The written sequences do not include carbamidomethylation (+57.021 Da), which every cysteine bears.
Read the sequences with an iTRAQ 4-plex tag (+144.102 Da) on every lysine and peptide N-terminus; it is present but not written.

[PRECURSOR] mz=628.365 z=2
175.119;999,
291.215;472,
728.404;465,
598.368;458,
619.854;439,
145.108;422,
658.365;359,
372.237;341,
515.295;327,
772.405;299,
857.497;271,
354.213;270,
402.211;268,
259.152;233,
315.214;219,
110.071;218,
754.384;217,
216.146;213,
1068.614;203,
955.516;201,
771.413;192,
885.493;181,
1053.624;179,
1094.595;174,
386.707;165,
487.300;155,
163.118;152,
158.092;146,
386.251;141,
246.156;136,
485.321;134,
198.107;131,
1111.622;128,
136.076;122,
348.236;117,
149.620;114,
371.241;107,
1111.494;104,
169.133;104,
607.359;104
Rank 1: RLEDNLPVR (secure)
Modified residues: only the fixed ones
Share of listed intensity explained: 45%
Cleavages seen: 5 of 8
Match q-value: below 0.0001
Organism: Mus musculus
Measured neutral mass: 1254.715 Da
Labelled peaks: y1+ (175.119), y3+ (371.241), y5+ (598.368), y8+ (955.516), b4+ (658.365), b5+ (772.405), b5++ (386.707), b6+ (885.493), y1-NH3+ (158.092), y3-NH3+ (354.213), a6+ (857.497), precursor-NH3++ (619.854), tag ion (145.108)

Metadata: The sample material stems from Mus musculus. Conditions of this sample: material: sperm; itraq mix: Cmtm4 knockout and wild type. The protease here was trypsin. Instrument used: Q Exactive.